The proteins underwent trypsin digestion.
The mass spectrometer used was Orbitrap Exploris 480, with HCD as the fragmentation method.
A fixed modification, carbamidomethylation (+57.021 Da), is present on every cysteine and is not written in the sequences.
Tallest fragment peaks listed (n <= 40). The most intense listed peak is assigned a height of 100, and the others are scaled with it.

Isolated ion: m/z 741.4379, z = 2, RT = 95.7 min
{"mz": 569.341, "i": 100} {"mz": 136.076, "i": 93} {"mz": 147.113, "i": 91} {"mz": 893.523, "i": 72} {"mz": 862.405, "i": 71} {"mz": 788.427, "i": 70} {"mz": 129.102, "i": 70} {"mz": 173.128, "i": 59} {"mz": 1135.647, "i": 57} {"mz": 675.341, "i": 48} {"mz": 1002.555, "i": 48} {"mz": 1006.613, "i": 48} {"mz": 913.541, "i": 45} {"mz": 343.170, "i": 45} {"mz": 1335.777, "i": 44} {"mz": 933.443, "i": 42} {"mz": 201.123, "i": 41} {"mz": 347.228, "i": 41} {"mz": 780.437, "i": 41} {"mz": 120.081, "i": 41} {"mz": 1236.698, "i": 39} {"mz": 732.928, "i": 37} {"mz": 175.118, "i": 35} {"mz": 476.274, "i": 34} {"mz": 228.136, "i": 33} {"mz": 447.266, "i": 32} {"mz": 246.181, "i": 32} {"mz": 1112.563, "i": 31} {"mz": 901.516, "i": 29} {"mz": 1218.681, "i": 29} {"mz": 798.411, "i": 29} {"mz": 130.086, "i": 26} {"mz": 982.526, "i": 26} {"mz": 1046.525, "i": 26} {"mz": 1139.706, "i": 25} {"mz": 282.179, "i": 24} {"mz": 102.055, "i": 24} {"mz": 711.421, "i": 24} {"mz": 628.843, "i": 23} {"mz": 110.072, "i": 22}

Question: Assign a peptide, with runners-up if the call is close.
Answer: RADLIPNLIETVK (0.99)

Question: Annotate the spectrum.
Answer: 102.06 E immonium | 129.10 y1-H2O | 130.09 y1-NH3 | 147.11 y1 | 173.13 int. TV-CO | 201.12 int. TV | 246.18 y2 | 343.17 b3 | 347.23 y3 | 447.27 b8++ | 476.27 y4 | 569.34 b5 | 732.93 precursor-NH3++ | 780.44 b7 | 893.52 b8 | 913.54 y8 | 1006.61 b9 | 1135.65 b10 | 1139.71 y10 | 1218.68 b11-H2O | 1236.70 b11 | 1335.78 b12
Further peaks fit a co-eluting peptide: GGLPLLAPM(+15.99)SEVAGR, charge 2, m/z 742.40; its peaks: 175.12 y1 | 228.14 b3 | 862.41 y8 | 933.44 y9 | 1046.53 y10